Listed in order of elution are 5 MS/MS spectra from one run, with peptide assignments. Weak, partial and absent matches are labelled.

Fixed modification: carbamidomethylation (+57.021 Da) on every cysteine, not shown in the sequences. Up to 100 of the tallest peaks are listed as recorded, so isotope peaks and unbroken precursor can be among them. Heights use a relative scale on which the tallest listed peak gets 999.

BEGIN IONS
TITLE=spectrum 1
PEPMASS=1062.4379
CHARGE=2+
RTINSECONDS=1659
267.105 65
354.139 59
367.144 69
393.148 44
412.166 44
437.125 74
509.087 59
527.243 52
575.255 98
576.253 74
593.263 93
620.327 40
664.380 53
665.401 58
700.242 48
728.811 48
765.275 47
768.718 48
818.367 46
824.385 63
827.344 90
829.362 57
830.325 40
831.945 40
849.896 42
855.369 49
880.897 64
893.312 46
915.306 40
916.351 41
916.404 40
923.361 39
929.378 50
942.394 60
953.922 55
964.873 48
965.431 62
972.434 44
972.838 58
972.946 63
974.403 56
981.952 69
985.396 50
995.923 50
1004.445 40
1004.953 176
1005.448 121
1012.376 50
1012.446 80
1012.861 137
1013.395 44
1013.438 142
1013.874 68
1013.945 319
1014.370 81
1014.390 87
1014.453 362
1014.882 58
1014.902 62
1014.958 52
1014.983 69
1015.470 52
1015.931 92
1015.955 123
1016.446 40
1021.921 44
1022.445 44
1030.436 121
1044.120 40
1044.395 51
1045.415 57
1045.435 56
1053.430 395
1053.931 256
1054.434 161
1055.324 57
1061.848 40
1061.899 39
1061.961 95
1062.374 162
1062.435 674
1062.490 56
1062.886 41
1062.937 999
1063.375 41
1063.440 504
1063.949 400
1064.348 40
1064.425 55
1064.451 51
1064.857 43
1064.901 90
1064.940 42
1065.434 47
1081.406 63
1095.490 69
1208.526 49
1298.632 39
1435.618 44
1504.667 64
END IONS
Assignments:
m/z 267.11: b2
m/z 354.14: b3
m/z 393.15: b4-H2O
m/z 575.26: b11-H3PO4++
m/z 593.26: b6-H3PO4
m/z 818.37: b8-H3PO4
m/z 916.35: b8
m/z 929.38: y17++
m/z 1013.44: prec-H3PO4++
m/z 1013.95: prec-H3PO4++ isotope
m/z 1014.45: prec-H3PO4++ 2nd isotope
m/z 1014.96: prec-H3PO4++ 3rd isotope
m/z 1030.44: prec-CH4SO++
m/z 1053.43: prec-H2O++
m/z 1053.93: prec-H2O++ isotope
m/z 1054.43: prec-H2O++ 2nd isotope
m/z 1062.44: prec++
m/z 1062.94: prec++ isotope
m/z 1063.44: prec++ 2nd isotope
m/z 1063.95: prec++ 3rd isotope
m/z 1208.53: y11
Ranked matches:
1. EHSGLS(ph)PQDDTNSGM(ox)SIPR (high, 85%)
Modifications: phosphorylation on S6 and oxidation on M15; Chemical formula: C81H131N26O37PS; Precursor error: -0.7 ppm; Share of listed intensity explained: 51%; Source protein: Nuclear receptor coactivator 1 (NCOA1, Q15788)

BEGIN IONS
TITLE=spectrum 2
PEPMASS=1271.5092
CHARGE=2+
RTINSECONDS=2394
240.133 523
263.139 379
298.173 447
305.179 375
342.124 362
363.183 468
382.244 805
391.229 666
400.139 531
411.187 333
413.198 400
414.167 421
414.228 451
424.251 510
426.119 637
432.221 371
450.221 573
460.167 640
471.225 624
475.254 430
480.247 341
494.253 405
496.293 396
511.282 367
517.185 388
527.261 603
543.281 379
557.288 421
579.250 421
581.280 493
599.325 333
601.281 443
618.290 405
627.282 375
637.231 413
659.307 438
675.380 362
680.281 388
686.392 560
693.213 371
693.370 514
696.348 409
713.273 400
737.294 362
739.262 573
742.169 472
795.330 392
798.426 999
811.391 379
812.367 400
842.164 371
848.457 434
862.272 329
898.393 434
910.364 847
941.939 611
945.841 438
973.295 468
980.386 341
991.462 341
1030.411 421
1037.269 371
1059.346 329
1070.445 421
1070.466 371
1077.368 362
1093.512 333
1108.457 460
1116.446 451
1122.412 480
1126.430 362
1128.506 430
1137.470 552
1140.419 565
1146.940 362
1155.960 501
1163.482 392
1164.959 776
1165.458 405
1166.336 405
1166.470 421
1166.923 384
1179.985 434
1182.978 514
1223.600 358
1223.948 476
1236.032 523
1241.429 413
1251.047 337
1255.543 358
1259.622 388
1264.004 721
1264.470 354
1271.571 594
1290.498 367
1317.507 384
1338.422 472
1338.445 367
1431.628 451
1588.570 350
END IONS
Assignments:
m/z 363.18: y3
m/z 450.22: y4
m/z 494.25: b5-NH3
m/z 511.28: b5
m/z 795.33: y7
m/z 798.43: b8
m/z 910.36: y8
m/z 1059.35: y9-H2O
m/z 1077.37: y9
m/z 1116.45: y19++
m/z 1155.96: y20-H2O++
m/z 1164.96: y20++
m/z 1165.46: y20++ isotope
m/z 1338.45: y11
Ranked matches:
1. VNPVTSLSENYTCS(ph)DSEESSEK (low, 50%)
2. VNPVTSLSENYT(ph)CSDSEESSEK (very low, 15%)
3. VNPVTSLSENYTCSDS(ph)EESSEK (very low, 10%)
4. VNPVTSLSENY(ph)TCSDSEESSEK (very low, 10%)
The peaks do not settle the modification site.
Source protein: cGMP-inhibited 3',5'-cyclic phosphodiesterase 3A (PDE3A, Q14432)

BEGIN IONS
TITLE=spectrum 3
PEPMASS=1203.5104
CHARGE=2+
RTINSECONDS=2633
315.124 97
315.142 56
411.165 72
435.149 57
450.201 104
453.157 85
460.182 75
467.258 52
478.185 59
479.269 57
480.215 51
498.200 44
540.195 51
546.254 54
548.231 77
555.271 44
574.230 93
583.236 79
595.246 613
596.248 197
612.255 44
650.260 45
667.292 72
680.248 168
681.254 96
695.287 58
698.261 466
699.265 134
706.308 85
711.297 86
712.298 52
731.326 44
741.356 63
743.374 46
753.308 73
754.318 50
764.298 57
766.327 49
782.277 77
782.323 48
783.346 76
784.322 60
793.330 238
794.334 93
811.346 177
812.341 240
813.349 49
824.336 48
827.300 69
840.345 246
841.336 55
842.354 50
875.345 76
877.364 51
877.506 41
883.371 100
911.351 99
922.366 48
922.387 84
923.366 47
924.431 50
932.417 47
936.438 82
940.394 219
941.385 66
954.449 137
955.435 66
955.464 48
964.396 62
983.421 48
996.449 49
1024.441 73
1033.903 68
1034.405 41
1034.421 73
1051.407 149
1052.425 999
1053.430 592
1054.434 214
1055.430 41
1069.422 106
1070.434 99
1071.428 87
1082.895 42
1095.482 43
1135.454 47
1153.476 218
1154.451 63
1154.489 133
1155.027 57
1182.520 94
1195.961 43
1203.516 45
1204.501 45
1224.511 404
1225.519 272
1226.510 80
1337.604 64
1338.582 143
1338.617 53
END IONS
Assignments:
m/z 315.12: b4-H2O
m/z 411.17: y3
m/z 453.16: int(SYSD)
m/z 478.19: b5-H2O
m/z 498.20: y4
m/z 583.24: b6
m/z 595.25: y5
m/z 596.25: y5 isotope
m/z 680.25: b7-H2O
m/z 681.25: b7-H2O isotope
m/z 698.26: b7
m/z 699.27: b7 isotope
m/z 753.31: y7
m/z 754.32: y7 isotope
m/z 783.35: a8
m/z 793.33: b8-H2O
m/z 794.33: b8-H2O isotope
m/z 811.35: b8
m/z 840.35: y8
m/z 922.39: b9-H2O
m/z 940.39: b9
m/z 954.45: y10-H3PO4
m/z 1034.42: y10-H2O
m/z 1051.41: b10-H2O
m/z 1052.43: y10
m/z 1053.43: y10 isotope
m/z 1054.43: y10 2nd isotope
m/z 1055.43: y10 3rd isotope
m/z 1069.42: b10
m/z 1070.43: b10 isotope
m/z 1135.45: y11-H2O
m/z 1153.48: y11
m/z 1154.49: y11 isotope
m/z 1182.52: b11
m/z 1203.52: prec++
m/z 1224.51: y12
m/z 1225.52: y12 isotope
m/z 1337.60: y13
m/z 1338.62: y13 isotope
Ranked matches:
1. SASSYSDIEEIATPDSSAPSS(ph)PK (high, 95%)
Modifications: phosphorylation on S21; Chemical formula: C97H153N24O45P; Precursor error: -4.0 ppm; Share of listed intensity explained: 64%; Source protein: Neuron navigator 1 (NAV1, Q8NEY1)

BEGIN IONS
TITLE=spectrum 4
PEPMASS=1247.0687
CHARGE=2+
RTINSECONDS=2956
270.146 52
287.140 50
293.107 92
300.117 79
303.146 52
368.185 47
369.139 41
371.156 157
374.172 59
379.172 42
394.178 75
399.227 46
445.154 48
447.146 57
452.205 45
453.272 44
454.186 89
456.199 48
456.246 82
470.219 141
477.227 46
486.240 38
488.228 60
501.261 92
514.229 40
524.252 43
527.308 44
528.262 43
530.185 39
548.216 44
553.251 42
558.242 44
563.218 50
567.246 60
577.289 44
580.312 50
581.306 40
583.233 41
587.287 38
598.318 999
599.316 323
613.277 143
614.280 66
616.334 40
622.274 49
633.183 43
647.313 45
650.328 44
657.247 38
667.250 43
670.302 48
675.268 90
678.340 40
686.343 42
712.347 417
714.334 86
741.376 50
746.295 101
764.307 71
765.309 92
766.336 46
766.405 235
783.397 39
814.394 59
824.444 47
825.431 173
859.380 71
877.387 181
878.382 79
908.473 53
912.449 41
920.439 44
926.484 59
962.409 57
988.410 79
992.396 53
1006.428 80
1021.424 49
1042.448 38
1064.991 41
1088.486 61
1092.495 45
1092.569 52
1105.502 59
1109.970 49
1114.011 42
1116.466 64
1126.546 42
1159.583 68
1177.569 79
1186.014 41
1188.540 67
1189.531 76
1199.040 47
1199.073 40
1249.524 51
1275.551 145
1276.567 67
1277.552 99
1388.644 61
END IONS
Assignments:
m/z 293.11: b2
m/z 300.12: int(PSD)
m/z 371.16: int(PSDA)
m/z 501.26: y4
m/z 580.31: y5-H2O
m/z 598.32: y5
m/z 599.32: y5 isotope
m/z 613.28: int(PSDAIE)
m/z 614.28: int(PSDAIE) isotope
m/z 675.27: b6-H2O
m/z 746.30: b7-H2O
m/z 764.31: b7
m/z 766.41: y7
m/z 859.38: b8-H2O
m/z 877.39: b8
m/z 988.41: b9-H2O
m/z 1006.43: b9
m/z 1092.50: y21-NH3++
m/z 1105.50: b10
m/z 1177.57: y12-H3PO4
m/z 1188.54: y11
m/z 1275.55: y12
m/z 1388.64: y13
Ranked matches:
1. YETPSDAIEVISPASS(ph)PAPPQEK (moderate, 70%)
2. YETPSDAIEVISPAS(ph)SPAPPQEK (very low, 15%)
The peaks do not settle the modification site.
Source protein: Nuclear receptor corepressor 1 (NCOR1, O75376)

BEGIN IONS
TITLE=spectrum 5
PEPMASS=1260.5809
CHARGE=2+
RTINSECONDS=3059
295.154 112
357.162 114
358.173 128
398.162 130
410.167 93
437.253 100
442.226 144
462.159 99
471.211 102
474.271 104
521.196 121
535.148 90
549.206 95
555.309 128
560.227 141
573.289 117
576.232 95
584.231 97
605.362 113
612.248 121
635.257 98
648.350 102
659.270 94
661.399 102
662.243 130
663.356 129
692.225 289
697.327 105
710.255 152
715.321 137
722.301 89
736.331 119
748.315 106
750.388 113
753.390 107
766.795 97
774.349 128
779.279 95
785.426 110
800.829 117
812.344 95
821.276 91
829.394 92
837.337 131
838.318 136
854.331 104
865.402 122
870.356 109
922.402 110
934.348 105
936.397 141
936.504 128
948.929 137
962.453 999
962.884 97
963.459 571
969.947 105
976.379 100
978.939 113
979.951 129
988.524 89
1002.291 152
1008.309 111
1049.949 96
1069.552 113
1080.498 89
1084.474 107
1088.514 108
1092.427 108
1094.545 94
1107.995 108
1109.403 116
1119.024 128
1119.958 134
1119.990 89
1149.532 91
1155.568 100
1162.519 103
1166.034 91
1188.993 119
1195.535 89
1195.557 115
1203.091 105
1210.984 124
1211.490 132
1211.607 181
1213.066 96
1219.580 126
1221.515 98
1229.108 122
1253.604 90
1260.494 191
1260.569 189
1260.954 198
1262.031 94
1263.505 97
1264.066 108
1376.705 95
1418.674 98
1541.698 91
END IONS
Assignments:
m/z 437.25: y3
m/z 555.31: b6
m/z 865.40: y7
m/z 962.45: y8
m/z 963.46: y8 isotope
m/z 1211.61: prec-H3PO4++
m/z 1219.58: y11
m/z 1541.70: b15-NH3
Ranked matches:
1. GLIPSSPQNEPT(ph)ASVPPESDVYR (very low, 35%)
2. GLIPSS(ph)PQNEPTASVPPESDVYR (very low, 15%)
3. GLIPSSPQNEPTAS(ph)VPPESDVYR (very low, 5%)
The peaks do not settle the modification site.

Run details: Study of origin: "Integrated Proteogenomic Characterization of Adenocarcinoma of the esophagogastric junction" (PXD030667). Origin (species): Homo sapiens. Proteolytic enzyme: trypsin. The experiment used autoflex as its mass spectrometer.